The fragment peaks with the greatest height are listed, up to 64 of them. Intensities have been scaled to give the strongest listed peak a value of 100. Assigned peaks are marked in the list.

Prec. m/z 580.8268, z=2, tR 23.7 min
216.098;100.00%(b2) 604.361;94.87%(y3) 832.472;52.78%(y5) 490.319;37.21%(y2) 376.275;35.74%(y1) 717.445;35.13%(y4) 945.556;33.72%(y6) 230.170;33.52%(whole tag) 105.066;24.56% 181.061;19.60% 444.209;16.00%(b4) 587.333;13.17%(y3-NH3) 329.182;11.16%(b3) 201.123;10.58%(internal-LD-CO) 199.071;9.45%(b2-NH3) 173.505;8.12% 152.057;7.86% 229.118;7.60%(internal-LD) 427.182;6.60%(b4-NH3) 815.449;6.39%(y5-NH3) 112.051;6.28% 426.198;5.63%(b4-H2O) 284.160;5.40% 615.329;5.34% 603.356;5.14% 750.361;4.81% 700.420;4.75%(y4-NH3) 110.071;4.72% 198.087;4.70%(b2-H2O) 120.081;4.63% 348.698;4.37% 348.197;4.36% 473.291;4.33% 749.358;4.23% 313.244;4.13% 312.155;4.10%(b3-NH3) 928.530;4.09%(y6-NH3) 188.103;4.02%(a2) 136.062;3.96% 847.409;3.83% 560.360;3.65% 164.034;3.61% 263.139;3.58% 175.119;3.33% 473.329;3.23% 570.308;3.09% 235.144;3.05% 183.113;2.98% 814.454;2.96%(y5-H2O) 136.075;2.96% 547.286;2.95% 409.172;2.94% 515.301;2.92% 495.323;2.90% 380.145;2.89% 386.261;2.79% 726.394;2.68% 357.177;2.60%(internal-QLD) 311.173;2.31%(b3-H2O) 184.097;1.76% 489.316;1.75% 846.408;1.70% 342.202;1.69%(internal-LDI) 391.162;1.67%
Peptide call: SQLDINNK(tmt)
Chance of being right: 0.99
Other possibilities: nothing close
Precursor mass error: -0.8 ppm
Share of listed intensity explained: 75%
Cleavages seen: 6 of 7
Protein: Dynamin-1-like protein (DNM1L, O00429)
Position in protein: 248-255
Observed mass: 1159.639 Da
Residues whose order the peaks leave open: S1-Q2

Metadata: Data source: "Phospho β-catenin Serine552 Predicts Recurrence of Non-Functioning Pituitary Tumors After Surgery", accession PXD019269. Organism of origin: Homo sapiens. Recorded for this sample: material: pituitary tumour tissue; clinical group: non-functioning pituitary tumour; extract: TiO2 phosphopeptide enrichment; tmt channels: non-invasive/non-recurrent (126), invasive (127, 129), recurrent (130); fraction: bRPLC fraction 8. The protein sample was treated with trypsin for digestion. Spectra were acquired by HCD fragmentation; the instrument was LTQ Orbitrap.